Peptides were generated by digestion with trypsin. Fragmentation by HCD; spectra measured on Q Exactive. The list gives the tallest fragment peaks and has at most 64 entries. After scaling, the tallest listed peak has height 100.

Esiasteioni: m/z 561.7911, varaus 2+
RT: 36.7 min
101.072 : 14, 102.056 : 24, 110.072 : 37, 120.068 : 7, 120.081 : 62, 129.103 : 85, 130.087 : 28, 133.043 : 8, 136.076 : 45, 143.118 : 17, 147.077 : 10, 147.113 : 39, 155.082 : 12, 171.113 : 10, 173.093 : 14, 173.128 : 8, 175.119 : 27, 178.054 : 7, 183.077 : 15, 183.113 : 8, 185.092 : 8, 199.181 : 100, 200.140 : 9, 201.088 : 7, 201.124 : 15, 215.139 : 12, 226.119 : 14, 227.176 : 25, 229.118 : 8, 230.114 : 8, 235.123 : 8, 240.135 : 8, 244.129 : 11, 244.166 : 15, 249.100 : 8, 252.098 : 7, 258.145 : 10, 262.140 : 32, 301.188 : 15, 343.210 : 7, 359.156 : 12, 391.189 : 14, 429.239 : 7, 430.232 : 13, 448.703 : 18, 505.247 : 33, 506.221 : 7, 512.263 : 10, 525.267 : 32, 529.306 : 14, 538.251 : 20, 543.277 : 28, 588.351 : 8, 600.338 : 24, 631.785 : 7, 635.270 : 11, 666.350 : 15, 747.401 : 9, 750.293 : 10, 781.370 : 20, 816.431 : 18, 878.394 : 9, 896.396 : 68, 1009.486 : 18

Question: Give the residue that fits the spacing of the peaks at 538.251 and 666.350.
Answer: Delta = 128.099; match: lysine (K) (residue mass 128.095).

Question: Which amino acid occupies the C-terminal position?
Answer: Lysine (K).

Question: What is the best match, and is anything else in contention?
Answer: LLDDKFEDK
Reliability: 0.99

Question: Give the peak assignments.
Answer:
ion	m/z
Imm-E	102.06
Imm-F	120.08
y1-H2O	129.10
y1-NH3	130.09
y1	147.11
a2	199.18
int(LD-CO)	201.12
b2	227.18
int(LD)	229.12
y2-H2O	244.13
y2	262.14
int(DDK)	359.16
y3	391.19
y7²⁺	448.70
y8²⁺	505.25
y4	538.25
y5	666.35
y6	781.37
y7-H2O	878.39
y7	896.40
y8	1009.49

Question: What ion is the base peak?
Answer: Peak at m/z 199.181, assigned a2: the first 2 residues (LL), charge 1+, minus CO.

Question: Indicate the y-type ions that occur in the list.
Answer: y1, y2, y3, y4, y5, y6, y7 and y8.

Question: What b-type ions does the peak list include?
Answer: b2.

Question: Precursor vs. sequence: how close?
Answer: A theoretical m/z of 561.7875 puts the error at +6.4 ppm.